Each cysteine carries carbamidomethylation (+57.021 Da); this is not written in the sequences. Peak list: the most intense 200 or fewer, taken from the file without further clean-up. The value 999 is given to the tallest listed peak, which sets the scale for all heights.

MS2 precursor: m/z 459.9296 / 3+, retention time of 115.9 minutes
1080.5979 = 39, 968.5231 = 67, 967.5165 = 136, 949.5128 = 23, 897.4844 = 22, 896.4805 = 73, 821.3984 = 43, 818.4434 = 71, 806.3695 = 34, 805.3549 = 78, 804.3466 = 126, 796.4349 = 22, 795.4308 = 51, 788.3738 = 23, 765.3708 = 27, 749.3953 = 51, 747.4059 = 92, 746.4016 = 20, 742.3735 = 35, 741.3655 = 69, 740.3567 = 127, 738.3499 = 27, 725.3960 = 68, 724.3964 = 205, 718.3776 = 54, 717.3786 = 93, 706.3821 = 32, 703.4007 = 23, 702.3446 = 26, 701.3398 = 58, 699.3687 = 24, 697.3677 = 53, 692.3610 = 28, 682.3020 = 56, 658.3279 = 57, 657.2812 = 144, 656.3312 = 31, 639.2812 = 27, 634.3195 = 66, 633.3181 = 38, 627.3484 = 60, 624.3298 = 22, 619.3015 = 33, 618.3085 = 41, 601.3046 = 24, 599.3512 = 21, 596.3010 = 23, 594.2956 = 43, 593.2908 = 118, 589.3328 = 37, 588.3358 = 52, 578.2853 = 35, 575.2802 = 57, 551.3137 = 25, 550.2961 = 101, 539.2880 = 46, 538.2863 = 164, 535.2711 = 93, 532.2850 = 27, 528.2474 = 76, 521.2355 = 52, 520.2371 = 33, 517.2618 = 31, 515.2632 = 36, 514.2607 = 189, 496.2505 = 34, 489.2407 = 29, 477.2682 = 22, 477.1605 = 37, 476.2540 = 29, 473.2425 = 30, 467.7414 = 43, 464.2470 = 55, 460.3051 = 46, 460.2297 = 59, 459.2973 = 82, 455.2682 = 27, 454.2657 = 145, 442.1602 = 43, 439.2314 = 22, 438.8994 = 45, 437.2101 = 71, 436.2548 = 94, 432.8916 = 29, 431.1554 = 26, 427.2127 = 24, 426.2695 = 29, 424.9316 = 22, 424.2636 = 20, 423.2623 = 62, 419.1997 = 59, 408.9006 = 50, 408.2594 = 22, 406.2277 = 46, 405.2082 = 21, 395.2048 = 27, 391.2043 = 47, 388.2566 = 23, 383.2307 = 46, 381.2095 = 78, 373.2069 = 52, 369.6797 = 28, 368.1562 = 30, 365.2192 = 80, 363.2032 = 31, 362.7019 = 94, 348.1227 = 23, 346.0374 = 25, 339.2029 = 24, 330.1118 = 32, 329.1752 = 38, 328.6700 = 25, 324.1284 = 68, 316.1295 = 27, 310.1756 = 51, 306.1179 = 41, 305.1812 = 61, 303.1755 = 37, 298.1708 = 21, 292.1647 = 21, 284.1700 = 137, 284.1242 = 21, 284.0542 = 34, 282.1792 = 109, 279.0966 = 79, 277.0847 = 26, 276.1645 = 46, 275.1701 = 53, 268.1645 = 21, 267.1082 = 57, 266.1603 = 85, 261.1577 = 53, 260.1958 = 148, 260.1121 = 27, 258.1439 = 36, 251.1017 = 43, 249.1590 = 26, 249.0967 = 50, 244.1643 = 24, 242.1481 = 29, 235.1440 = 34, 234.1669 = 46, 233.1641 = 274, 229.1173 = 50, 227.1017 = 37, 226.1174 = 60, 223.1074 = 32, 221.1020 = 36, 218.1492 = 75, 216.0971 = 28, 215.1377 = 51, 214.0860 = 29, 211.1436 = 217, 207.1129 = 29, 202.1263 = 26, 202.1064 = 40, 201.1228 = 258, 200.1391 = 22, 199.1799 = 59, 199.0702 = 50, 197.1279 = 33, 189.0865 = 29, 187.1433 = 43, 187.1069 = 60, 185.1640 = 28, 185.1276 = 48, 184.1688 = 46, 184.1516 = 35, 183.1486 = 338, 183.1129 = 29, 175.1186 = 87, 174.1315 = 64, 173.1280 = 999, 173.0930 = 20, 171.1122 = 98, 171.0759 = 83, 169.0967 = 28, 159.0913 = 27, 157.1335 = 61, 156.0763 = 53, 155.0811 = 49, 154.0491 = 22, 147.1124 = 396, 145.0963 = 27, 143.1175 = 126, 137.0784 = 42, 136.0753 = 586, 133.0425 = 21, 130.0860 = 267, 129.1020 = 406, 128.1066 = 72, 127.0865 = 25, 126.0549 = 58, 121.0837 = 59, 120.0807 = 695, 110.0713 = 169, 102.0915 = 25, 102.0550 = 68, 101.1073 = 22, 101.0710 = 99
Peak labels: imm(K) at 101.1073, imm(E) at 102.0550, imm(H) at 110.0713, y1-H2O at 129.1020, y1-NH3 at 130.0860, y1 at 147.1124, a2 at 173.1280, a2 iso1 at 174.1315, b2-H2O at 183.1129, b2 at 201.1228, b2 iso1 at 202.1263, y3++ at 207.1129, y2-H2O at 266.1603, internal-PLA at 282.1792, y2 at 284.1700, y6++ at 362.7019, y6++ iso1 at 363.2032, internal-TEH at 368.1562, internal-PLAT at 383.2307, y3-H2O at 395.2048, internal-PLATA at 454.2657, internal-PLATA iso1 at 455.2682, y4-H2O at 496.2505, y4 at 514.2607, y4 iso1 at 515.2632, internal-PLATAP at 551.3137, y5 at 627.3484, y6-H2O at 706.3821, y6 at 724.3964, y6 iso1 at 725.3960, y7 at 795.4308, y7 iso1 at 796.4349, y8 at 896.4805, y8 iso1 at 897.4844, y9-H2O at 949.5128, y9 at 967.5165, y9 iso1 at 968.5231, y10 at 1080.5979
Possible identities:
* TVPLATAPITEHK [almost certain]
PTMs: none
Precursor mass error: +0.4 ppm
Explained intensity: 32%
Bond coverage: 11 of 12
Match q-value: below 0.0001
Protein: Coatomer subunit gamma-2 (copg2, Q9PUE4)
Protein positions: 578-590
Organism: Danio rerio
Precursor neutral mass: 1376.767 Da
Order taken from the database: T1-V2
Probably co-isolated: EHGLIFM(+15.99)ETSAK, charge 3, m/z 460.23; its peaks: y2 at 218.1492, b2 at 267.1082, y3 at 305.1812, b3 at 324.1284, y4 at 406.2277, b4 at 437.2101, y5 at 535.2711, b5 at 550.2961, y6 at 682.3020, b6 at 697.3677

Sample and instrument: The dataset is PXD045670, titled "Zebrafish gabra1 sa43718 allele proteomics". The sample was obtained from Danio rerio. The enzyme used for digestion was trypsin. Acquisition instrument: Q Exactive.